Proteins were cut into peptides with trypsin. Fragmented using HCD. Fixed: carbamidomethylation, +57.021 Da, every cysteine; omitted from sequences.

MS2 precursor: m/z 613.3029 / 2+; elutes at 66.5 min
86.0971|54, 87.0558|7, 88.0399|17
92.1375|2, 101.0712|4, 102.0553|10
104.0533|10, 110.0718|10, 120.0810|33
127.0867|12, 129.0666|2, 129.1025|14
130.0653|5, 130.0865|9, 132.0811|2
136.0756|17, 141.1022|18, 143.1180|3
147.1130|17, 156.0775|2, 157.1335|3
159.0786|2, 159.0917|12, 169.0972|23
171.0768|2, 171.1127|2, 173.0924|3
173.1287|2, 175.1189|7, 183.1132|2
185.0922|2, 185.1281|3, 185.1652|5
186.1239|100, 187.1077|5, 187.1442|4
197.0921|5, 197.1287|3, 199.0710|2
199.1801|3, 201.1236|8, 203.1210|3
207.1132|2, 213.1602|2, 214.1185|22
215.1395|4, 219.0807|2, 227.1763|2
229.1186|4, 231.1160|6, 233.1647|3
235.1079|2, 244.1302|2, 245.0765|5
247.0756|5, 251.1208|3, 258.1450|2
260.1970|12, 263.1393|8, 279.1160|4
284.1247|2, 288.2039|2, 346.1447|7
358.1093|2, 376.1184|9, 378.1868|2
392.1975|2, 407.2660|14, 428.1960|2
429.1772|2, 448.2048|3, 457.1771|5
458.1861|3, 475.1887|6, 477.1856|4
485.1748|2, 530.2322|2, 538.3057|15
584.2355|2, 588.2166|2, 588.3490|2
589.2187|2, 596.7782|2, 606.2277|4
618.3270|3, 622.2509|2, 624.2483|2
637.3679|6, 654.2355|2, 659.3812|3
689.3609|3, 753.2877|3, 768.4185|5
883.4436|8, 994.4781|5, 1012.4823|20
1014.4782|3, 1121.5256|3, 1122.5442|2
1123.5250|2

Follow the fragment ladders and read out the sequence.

With a charge of 2+, the precursor at m/z 613.3029 amounts to 1224.591 Da as a neutral molecule.

y ladder, read from the C-terminal end, beginning with water plus a proton (19.018):
y1 147.1130: +128.0952 = K
y2 260.1970: +113.0840 = L/I
y3 407.2660: +147.0690 = F
y4 538.3057: +131.0397 = M
y5 637.3679: +99.0622 = V
y6 768.4185: +131.0506 = M
y7 883.4436: +115.0251 = D
y8 1012.4823: +129.0387 = E
MH+ minus the last y ion: 213.12 = maybe G + R, or N + V; order not shown

From a start of one proton (1.007), the b ions read from the N-terminal end:
b2 214.1185: +213.1112 = maybe G + R, or N + V; order not shown
b4 458.1861: +244.0676 = maybe D + E; order not shown

Sequence with mass gaps: <213.1112>EDMVMFLK. Leu and Ile weigh the same, so both are written L.

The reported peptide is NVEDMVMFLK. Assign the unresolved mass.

NV accounts for the 213.1112 gap (calc. 213.111).
Calculated mass 1224.588 Da; observed 1224.591 Da.

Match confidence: near certain
Peak assignments: 186.12 a_2, 86.10 imm L/I, 120.08 imm F, 214.12 b_2, 1012.48 y_8, 147.11 y_1, 88.04 imm D, 538.31 y_4, 407.27 y_3, 129.10 y_1-H2O, 260.20 y_2, 104.05 imm M, 102.06 imm E, 130.09 y_1-NH3, 376.12 internal EDM, 201.12 internal VE-CO, 883.44 y_7, 346.14 internal DMV, 87.06 a_1, 475.19 internal VEDM, 231.12 internal MV, 637.37 y_5, 768.42 y_6, 247.08 internal DM, 994.48 y_8-H2O, 245.08 internal ED, 197.09 b_2-NH3, 279.12 internal MF, 229.12 internal VE, 477.19 internal DMVM, 458.19 b_4, 251.12 internal MF-CO, 203.12 internal MV-CO, 378.19 internal VMF, 358.11 internal EDM-H2O, 219.08 internal DM-CO, 392.20 internal MFL